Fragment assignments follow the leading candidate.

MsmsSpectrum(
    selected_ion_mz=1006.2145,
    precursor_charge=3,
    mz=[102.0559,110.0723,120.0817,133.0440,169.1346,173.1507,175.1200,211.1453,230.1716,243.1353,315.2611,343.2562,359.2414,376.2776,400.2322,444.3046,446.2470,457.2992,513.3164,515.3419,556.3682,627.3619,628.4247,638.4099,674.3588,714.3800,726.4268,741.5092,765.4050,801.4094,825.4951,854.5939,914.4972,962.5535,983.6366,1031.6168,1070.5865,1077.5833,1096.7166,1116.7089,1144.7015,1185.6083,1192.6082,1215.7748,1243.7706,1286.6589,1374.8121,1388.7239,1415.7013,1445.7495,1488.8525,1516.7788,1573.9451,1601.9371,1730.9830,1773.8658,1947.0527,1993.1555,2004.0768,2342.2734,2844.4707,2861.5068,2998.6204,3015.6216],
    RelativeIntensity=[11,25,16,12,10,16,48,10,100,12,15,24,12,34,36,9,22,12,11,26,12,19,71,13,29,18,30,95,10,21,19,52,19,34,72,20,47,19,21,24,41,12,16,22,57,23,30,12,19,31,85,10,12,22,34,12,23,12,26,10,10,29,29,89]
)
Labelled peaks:
y1 +R: 175.1200
y3 +AI: 359.2414
y6 +PEE: 714.3800
y7 +S: 801.4094
y8 +I: 914.4972
y10 +GV: 1070.5865
y11 +D: 1185.6083
y12 +T: 1286.6589
y13 +E: 1415.7013
y16 +MNI: 1773.8658
b2 +(tmt)-TD: 446.2470
b4 +LD: 674.3588
b5 +K(tmt): 1031.6168
b6 +L: 1144.7015
b7 +V: 1243.7706
b8 +M: 1374.8121
b9 +N: 1488.8525
b10 +I: 1601.9371
b11 +E: 1730.9830
b13 +TD: 1947.0527
b14 +G: 2004.0768
a6: 1116.7089
a7: 1215.7748
a10: 1573.9451
imm. E: 102.0559
intact tag: 230.1716
Sequences that fit:
* (tmt)-TDLDK(tmt)LVMNIETDGVISPEEAIR (prob. 99%)
Calculated monoisotopic mass: 3015.6204 Da | Share of listed intensity explained: 45% | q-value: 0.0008 | Precursor neutral mass: 3015.622 Da | Order not fixed by the main ion series: T1-D2, L3-D4, P18-E20, A21-I22

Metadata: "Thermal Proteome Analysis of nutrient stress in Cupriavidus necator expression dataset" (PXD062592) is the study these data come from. Taxon: Cupriavidus necator H16. Recorded for this sample: strain: H16; material: cells. The proteins underwent trypsin digestion. The mass spectrometer used for acquisition was Q Exactive. Fragment peaks have been charge-reduced to 1+ wherever their charge could be determined.